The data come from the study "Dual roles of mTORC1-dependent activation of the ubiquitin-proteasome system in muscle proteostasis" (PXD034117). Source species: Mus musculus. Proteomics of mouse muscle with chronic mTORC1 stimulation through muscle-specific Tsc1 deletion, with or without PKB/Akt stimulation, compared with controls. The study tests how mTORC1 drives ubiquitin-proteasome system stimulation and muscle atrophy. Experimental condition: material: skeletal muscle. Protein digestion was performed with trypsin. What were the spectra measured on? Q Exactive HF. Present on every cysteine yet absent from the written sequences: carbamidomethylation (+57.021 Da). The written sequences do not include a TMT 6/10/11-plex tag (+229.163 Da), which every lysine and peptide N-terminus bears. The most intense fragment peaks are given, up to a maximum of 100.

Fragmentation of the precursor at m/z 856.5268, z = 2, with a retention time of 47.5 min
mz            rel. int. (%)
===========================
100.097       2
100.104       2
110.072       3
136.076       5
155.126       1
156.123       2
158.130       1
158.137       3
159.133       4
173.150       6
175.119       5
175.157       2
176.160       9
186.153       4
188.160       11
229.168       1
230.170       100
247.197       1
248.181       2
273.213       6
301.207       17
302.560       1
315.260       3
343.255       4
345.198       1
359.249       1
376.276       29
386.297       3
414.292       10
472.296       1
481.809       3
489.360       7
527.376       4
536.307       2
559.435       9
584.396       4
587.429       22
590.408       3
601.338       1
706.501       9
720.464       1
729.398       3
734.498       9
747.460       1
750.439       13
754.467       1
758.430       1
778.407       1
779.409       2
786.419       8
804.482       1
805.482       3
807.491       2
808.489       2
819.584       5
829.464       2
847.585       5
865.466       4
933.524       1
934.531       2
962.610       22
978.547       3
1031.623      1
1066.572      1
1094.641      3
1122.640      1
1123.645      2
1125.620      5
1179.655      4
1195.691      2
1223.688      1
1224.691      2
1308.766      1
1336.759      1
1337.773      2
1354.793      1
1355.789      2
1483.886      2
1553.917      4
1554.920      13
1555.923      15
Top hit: KFIDCTLK [0.99]
Formula: C70[13C]12H137N14[15N]3O19S; Calculated mass: 1711.0311 Da; Intensity explained: 55%; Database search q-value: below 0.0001; Protein: Kelch-like protein 41 (Klhl41, A2AUC9); Protein positions: 31-38; Species: Mus musculus; Order not shown by the fragments: none
Interpreted peaks: [(230.170, "tag ion"), (359.249, "y1-NH3"), (376.276, "y1"), (481.809, "b4^2"), (489.360, "y2"), (559.435, "a1"), (587.429, "b1"), (590.408, "y3"), (706.501, "a2"), (734.498, "b2"), (750.439, "y4"), (819.584, "a3"), (847.585, "b3"), (865.466, "y5"), (962.610, "b4"), (978.547, "y6"), (1094.641, "a5"), (1122.640, "b5"), (1125.620, "y7"), (1195.691, "a6"), (1223.688, "b6")]
Looks chimeric with: ALLGYADNQCK/2 at m/z 855.97, with b2 414.292, b3 527.376, y2 536.307, b4 584.396, b5 747.460, y4 778.407, b7 933.524